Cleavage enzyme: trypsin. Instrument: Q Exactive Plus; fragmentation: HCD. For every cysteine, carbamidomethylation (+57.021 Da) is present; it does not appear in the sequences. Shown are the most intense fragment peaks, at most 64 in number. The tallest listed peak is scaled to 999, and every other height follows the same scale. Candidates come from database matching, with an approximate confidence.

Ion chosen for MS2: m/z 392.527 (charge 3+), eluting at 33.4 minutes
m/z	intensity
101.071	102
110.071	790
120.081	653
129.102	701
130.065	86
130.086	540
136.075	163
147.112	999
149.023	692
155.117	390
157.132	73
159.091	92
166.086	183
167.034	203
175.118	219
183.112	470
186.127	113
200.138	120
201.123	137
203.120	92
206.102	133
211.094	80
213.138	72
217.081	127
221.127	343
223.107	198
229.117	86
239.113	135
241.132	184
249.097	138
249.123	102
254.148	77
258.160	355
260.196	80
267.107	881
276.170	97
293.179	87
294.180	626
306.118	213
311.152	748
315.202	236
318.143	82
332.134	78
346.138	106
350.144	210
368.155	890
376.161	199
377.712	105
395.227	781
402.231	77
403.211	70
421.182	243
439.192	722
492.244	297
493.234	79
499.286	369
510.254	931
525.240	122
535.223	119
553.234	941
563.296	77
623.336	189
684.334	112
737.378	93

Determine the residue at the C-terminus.
K, that is, lysine.

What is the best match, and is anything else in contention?
HETANIDTFK, high, 99%

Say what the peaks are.
147.112: y(1), 553.234: b(5), 510.254: y(4), 368.155: b(3), 267.107: b(2), 110.071: immonium H, 395.227: y(3), 439.192: b(4), 129.102: y(1)-H2O, 120.081: immonium F, 294.180: y(2), 130.086: y(1)-NH3, 221.127: internal TF-CO, 492.244: y(4)-H2O, 421.182: b(4)-H2O, 350.144: b(3)-H2O, 623.336: y(5), 249.097: b(2)-H2O, 201.123: internal ID-CO, 239.113: a(2), 217.081: internal DT, 525.240: a(5), 535.223: b(5)-H2O, 249.123: internal TF, 276.170: y(2)-H2O, 737.378: y(6), 229.117: internal ID, 211.094: b(4)-H2O^2

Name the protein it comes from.
Glutamine synthetase (AXG93_2899s1310, A0A176VCM0), residues 372 to 381; it is shared, with other genes numbering 1.

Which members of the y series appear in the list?
y1, y2, y3, y4, y5 and y6.

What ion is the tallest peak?
Ion y(1) is the peak at m/z 147.112: the last residue (K), charge 1+.